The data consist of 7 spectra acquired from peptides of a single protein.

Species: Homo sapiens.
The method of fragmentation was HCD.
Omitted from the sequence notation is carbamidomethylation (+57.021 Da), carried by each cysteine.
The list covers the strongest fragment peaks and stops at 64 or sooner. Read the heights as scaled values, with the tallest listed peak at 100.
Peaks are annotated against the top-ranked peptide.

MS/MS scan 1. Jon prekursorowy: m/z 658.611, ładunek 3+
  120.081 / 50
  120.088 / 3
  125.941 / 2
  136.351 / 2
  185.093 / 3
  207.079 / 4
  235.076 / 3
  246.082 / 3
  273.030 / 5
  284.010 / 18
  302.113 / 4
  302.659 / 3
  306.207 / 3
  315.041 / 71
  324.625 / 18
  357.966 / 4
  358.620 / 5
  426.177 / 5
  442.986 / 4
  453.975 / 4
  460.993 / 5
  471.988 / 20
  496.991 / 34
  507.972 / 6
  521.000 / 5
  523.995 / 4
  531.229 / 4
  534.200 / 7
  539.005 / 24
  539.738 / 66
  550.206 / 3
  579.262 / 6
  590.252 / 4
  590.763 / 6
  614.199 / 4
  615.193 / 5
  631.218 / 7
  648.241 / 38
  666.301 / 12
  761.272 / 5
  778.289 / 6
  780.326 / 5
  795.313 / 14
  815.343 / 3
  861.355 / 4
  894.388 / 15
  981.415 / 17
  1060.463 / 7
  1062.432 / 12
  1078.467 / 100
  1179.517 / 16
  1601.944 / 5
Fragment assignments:
* 579.262 = y5
* 666.301 = y6 +S
* 894.388 = y8 +NN
* 981.415 = y9 +S
* 1078.467 = y10 +P
* 539.738 = y10^2
* 1179.517 = y11 +T
* 235.076 = b2 +M[+15.9949]S
* 534.200 = b5 +ANN
* 648.241 = b6 +N
* 795.313 = b7 +F
* 1060.463 = y10-H2O
* 531.229 = y10-NH3^2
* 631.218 = b6-NH3
* 778.289 = b7-NH3
* 1062.432 = b10-H2O
* 207.079 = a2
* 185.093 = internal-PS
* 120.081 = imm. F
Candidate sequences: {"M[+15.9949]SANNNFTPSNNSSSEEK": "near certain"}

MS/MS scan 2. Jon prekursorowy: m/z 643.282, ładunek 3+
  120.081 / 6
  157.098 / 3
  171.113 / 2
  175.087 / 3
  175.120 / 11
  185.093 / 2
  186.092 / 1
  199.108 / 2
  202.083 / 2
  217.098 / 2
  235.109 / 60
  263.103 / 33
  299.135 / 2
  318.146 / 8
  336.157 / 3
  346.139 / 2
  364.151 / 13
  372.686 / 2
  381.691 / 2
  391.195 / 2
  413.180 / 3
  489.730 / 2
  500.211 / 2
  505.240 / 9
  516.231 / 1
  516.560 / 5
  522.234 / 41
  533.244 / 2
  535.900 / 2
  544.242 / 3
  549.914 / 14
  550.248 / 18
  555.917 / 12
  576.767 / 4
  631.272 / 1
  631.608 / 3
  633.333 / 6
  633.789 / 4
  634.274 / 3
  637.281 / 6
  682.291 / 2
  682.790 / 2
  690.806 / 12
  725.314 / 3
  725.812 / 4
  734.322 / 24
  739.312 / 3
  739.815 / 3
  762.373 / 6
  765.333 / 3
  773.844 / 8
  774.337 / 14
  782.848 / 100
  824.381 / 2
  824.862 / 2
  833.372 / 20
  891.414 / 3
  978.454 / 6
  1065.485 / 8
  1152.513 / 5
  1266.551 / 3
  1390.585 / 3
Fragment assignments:
* 175.120 = y1 +R
* 391.195 = y3 +TD
* 505.240 = y4 +N
* 633.333 = y5 +K
* 762.373 = y6 +E
* 381.691 = y6^2
* 891.414 = y7 +E
* 978.454 = y8 +S
* 489.730 = y8^2
* 1065.485 = y9 +S
* 533.244 = y9^2
* 1152.513 = y10 +S
* 576.767 = y10^2
* 1266.551 = y11 +N
* 633.789 = y11^2
* 690.806 = y12^2 +N
* 734.322 = y13^2 +S
* 782.848 = y14^2 +P
* 522.234 = y14^3
* 833.372 = y15^2 +T
* 555.917 = y15^3
* 263.103 = b2 +N[+0.9840]F
* 364.151 = b3 +T
* 372.686 = y6-H2O^2
* 682.291 = y12-NH3^2
* 725.314 = y13-H2O^2
* 725.812 = y13-NH3^2
* 773.844 = y14-H2O^2
* 774.337 = y14-NH3^2
* 824.862 = y15-NH3^2
* 346.139 = b3-H2O
* 235.109 = a2
* 336.157 = a3
* 637.281 = prec-H2O^3
* 157.098 = internal-PS-CO
* 171.113 = internal-TP-CO
* 185.093 = internal-PS
* 199.108 = internal-TP
* 202.083 = internal-SN
* 299.135 = internal-PSN
* 413.180 = internal-PSNN
* 500.211 = internal-PSNNS
* 120.081 = imm. F
* 682.790 = y12-NH3^2 iso1
Candidate sequences: {"N[+0.9840]FTPSNNSSSEEKNTDR": "near certain"}

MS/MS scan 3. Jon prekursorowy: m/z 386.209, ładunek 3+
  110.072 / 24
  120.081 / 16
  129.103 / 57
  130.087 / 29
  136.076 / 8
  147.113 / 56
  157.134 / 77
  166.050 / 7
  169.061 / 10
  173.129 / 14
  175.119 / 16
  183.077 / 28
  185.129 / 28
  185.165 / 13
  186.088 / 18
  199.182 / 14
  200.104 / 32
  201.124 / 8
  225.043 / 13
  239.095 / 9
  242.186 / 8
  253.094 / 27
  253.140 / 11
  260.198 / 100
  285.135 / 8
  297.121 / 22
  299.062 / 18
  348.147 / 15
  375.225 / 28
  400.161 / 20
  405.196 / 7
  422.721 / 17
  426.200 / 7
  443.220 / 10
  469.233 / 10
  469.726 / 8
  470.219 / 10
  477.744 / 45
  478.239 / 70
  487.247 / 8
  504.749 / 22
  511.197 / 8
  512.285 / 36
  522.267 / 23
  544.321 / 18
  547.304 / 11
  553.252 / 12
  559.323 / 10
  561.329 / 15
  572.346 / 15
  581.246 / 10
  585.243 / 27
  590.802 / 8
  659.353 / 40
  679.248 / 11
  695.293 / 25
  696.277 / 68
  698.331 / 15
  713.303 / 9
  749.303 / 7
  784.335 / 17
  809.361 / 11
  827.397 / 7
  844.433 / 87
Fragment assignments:
* 147.113 = y1 +K
* 260.198 = y2 +L
* 375.225 = y3 +D
* 512.285 = y4 +H
* 659.353 = y5 +F
* 844.433 = y7 +GQ
* 422.721 = y7^2
* 522.267 = y9^2 +AQ
* 185.129 = b2 +LA
* 129.103 = y1-H2O
* 130.087 = y1-NH3
* 242.186 = y2-H2O
* 477.744 = y8-H2O^2
* 478.239 = y8-NH3^2
* 157.134 = a2
* 186.088 = internal-QG
* 200.104 = internal-AQ
* 253.094 = internal-HD
* 285.135 = internal-FH
* 400.161 = internal-FHD
* 470.219 = internal-GQFH
* 110.072 = imm. H
* 120.081 = imm. F
Candidate sequences: {"LAQGQFHDLK": "near certain"}

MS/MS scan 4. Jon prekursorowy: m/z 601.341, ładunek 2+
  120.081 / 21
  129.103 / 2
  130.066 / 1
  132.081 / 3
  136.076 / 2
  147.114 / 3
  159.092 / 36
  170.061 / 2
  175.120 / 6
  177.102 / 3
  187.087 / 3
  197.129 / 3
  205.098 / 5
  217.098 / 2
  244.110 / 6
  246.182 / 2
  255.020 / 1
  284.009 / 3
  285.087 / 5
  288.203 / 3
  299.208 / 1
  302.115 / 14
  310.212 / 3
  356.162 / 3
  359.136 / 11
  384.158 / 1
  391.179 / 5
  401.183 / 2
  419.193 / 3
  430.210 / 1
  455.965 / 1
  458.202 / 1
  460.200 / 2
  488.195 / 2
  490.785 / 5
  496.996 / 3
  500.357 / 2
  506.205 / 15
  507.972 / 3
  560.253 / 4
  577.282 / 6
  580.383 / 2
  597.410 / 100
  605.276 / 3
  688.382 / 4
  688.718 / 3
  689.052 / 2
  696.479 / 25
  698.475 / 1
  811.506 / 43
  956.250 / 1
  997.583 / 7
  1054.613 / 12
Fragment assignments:
* 175.120 = y1 +R
* 288.203 = y2 +L
* 500.357 = y4 +VI
* 597.410 = y5 +P
* 299.208 = y5^2
* 696.479 = y6 +V
* 811.506 = y7 +D
* 997.583 = y8 +W
* 1054.613 = y9 +G
* 205.098 = b2 +FG
* 391.179 = b3 +W
* 506.205 = b4 +D
* 605.276 = b5 +V
* 580.383 = y5-NH3
* 490.785 = y8-NH3^2
* 187.087 = b2-H2O
* 488.195 = b4-H2O
* 177.102 = a2
* 577.282 = a5
* 197.129 = internal-VP
* 244.110 = internal-GW
* 302.115 = internal-WD
* 310.212 = internal-PVI
* 359.136 = internal-GWD
* 401.183 = internal-WDV
* 458.202 = internal-GWDV
* 120.081 = imm. F
* 159.092 = imm. W
Candidate sequences: {"FGWDVPVILR": "near certain"}

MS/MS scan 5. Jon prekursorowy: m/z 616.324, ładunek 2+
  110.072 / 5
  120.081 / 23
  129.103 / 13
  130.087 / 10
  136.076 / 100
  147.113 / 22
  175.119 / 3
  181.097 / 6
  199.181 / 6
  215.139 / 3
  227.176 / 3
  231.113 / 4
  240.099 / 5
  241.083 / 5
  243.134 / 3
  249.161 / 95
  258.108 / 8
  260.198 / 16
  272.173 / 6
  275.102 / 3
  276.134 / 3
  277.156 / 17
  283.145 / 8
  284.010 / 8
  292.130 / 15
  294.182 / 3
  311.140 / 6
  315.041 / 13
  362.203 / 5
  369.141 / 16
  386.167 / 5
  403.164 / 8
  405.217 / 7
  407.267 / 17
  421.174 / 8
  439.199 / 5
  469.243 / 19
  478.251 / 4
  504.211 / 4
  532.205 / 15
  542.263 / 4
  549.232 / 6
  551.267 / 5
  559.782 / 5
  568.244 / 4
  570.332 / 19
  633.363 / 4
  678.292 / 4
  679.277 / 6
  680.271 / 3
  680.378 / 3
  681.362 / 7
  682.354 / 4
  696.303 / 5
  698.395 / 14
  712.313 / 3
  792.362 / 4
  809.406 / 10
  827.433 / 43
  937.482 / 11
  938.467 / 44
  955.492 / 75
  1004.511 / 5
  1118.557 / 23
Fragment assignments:
* 147.113 = y1 +K
* 260.198 = y2 +I
* 407.267 = y3 +F
* 570.332 = y4 +Y
* 698.395 = y5 +Q
* 827.433 = y6 +E
* 955.492 = y7 +Q
* 478.251 = y7^2
* 1118.557 = y8 +Y
* 559.782 = y8^2
* 277.156 = b2 +LY
* 405.217 = b3 +Q
* 129.103 = y1-H2O
* 130.087 = y1-NH3
* 681.362 = y5-NH3
* 937.482 = y7-H2O
* 938.467 = y7-NH3
* 469.243 = y7-H2O^2
* 551.267 = y8-NH3^2
* 249.161 = a2
* 240.099 = internal-QE-H2O
* 258.108 = internal-QE
* 283.145 = internal-YF-CO
* 292.130 = internal-YQ
* 311.140 = internal-YF
* 386.167 = internal-QEQ
* 403.164 = internal-YQE-H2O
* 421.174 = internal-YQE
* 439.199 = internal-QYF
* 549.232 = internal-YQEQ
* 568.244 = internal-EQYF
* 120.081 = imm. F
* 136.076 = imm. Y
Candidate sequences: {"LYQEQYFIK": "near certain"}

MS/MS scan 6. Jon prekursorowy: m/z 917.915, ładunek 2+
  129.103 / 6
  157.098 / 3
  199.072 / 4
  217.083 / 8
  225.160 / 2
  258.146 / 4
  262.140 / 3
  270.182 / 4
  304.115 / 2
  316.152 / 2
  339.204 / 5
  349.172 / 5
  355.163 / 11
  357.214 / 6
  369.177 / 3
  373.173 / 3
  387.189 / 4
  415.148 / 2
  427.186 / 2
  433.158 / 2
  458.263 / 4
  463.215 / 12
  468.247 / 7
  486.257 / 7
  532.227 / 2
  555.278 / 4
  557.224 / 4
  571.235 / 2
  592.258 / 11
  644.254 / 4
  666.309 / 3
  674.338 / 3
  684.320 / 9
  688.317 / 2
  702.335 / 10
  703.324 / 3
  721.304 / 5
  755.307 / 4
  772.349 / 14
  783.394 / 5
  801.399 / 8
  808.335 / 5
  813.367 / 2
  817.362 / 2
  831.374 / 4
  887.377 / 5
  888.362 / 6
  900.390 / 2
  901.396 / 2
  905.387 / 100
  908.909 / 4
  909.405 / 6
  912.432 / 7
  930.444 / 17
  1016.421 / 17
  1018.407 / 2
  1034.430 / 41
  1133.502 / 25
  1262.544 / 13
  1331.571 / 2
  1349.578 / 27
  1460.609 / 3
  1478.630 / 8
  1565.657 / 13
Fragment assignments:
* 262.140 = y2 +KD
* 349.172 = y3 +S
* 463.215 = y4 +N
* 592.258 = y5 +E
* 721.304 = y6 +E
* 808.335 = y7 +S
* 905.387 = y8 +P
* 1034.430 = y9 +E
* 1133.502 = y10 +V
* 1262.544 = y11 +E
* 1349.578 = y12 +S
* 1478.630 = y13 +E
* 1565.657 = y14 +S
* 157.098 = b2 +VG
* 270.182 = b3 +L
* 357.214 = b4 +S
* 486.257 = b5 +E
* 702.335 = b7 +SE
* 801.399 = b8 +V
* 930.444 = b9 +E
* 887.377 = y8-H2O
* 888.362 = y8-NH3
* 1016.421 = y9-H2O
* 1331.571 = y12-H2O
* 1460.609 = y13-H2O
* 339.204 = b4-H2O
* 468.247 = b5-H2O
* 555.278 = b6-H2O
* 684.320 = b7-H2O
* 783.394 = b8-H2O
* 912.432 = b9-H2O
* 129.103 = a2
* 458.263 = a5
* 674.338 = a7
* 908.909 = prec-H2O^2
* 909.405 = prec-NH3^2
* 199.072 = internal-SE-H2O
* 217.083 = internal-SE
* 258.146 = internal-GLS
* 304.115 = internal-SES
* 316.152 = internal-SEV
* 387.189 = internal-GLSE
* 433.158 = internal-SESE
* 557.224 = internal-PSEEN
* 644.254 = internal-PSEENS
Candidate sequences: {"VGLSESEVEPSEENSKD": "near certain"}

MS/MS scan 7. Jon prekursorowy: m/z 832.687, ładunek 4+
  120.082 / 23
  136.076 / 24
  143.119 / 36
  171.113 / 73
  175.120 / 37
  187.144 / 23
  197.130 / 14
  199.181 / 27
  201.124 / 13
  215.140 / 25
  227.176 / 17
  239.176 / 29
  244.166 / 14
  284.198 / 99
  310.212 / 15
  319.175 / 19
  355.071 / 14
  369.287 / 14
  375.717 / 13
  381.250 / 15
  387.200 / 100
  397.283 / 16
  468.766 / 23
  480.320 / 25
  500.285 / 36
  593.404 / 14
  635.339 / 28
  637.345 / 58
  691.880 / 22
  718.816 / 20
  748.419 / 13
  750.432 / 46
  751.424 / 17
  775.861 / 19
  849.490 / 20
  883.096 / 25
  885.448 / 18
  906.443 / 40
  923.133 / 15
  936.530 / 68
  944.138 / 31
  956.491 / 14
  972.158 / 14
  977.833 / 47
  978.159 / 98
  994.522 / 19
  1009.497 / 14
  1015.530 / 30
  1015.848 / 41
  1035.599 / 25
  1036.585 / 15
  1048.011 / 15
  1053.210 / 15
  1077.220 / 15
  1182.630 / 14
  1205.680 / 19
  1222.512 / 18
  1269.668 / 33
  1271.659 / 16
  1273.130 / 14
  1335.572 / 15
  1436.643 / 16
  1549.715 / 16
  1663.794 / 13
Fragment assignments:
* 175.120 = y1 +R
* 387.200 = y3 +PD
* 500.285 = y4 +I
* 637.345 = y5 +H
* 319.175 = y5^2
* 750.432 = y6 +I
* 375.717 = y6^2
* 849.490 = y7 +V
* 936.530 = y8 +S
* 468.766 = y8^2
* 1035.599 = y9 +V
* 1182.630 = y10 +M[+15.9949]
* 1269.668 = y11 +S
* 635.339 = y11^2
* 691.880 = y12^2 +I
* 748.419 = y13^2 +I
* 906.443 = y23^3
* 944.138 = y24^3 +L
* 1053.210 = y27^3 +LLT
* 171.113 = b2 +VA
* 284.198 = b3 +L
* 397.283 = b4 +L
* 480.320 = b5-H2O
* 593.404 = b6-H2O
* 143.119 = a2
* 369.287 = a4
* 187.144 = internal-LT-CO
* 197.130 = internal-LT-H2O
* 199.181 = internal-LL-CO
* 201.124 = internal-IS
* 215.140 = internal-LT
* 227.176 = internal-LL
* 136.076 = imm. Y
Candidate sequences: {"VALLTLADEDDREIYDIISM[+15.9949]VSVIHIPDR": "near certain"}

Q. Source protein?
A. Cell growth regulator with RING finger domain protein 1 (CGRRF1, Q99675).

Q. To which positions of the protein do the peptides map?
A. FGWDVPVILR (36-45), LYQEQYFIK (135-143), VALLTLADEDDREIYDIISMVSVIHIPDR (174-202), LAQGQFHDLK (217-226), MSANNNFTPSNNSSSEEK (230-247), NFTPSNNSSSEEKNTDR (235-251), VGLSESEVEPSEENSKD (257-273).

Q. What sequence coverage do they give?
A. 29%, that is 97 of 332 residues.